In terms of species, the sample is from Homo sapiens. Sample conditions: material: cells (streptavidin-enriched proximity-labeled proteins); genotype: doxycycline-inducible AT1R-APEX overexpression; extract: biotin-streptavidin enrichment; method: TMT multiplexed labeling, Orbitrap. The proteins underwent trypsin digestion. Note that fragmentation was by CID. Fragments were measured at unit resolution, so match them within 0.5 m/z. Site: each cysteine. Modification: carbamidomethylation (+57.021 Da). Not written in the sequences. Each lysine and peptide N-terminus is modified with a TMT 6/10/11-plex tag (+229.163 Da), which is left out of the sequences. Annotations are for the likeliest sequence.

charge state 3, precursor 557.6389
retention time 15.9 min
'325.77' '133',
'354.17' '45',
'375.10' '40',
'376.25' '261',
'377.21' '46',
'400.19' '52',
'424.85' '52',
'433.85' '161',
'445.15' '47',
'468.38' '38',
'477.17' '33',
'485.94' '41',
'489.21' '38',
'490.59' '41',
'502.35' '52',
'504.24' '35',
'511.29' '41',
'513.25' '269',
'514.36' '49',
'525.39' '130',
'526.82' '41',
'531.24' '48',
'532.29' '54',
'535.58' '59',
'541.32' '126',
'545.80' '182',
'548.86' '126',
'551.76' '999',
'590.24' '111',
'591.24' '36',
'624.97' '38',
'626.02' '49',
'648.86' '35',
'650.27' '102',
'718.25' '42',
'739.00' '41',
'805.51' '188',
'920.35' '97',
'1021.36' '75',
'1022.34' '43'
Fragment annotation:
375.10 → y3 +SLR
590.24 → y5 +SQ
718.25 → y6 +Q
805.51 → y7 +S
920.35 → y8 +D
1021.36 → y9 +T
511.29 → y9^2+
400.19 → b2 +GI
513.25 → b3 +L
650.27 → b4 +H
325.77 → b4^2+
376.25 → b5^2+ +T
433.85 → b6^2+ +D
477.17 → b7^2+ +S
541.32 → b8^2+ +Q
648.86 → b10^2+ +SQ
551.76 → precursor-H2O^3+
514.36 → b3 isotope
591.24 → y5 isotope
1022.34 → y9 isotope
Ranking: {"GILHTDSQSQSLR": "near certain"}
Calculated mass: 1669.8950 Da
Intensity explained: 71%
Backbone bonds with an ion: 8 of 12
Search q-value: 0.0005
Stretches of unproven order: G1-I2, S9-Q10, S11-R13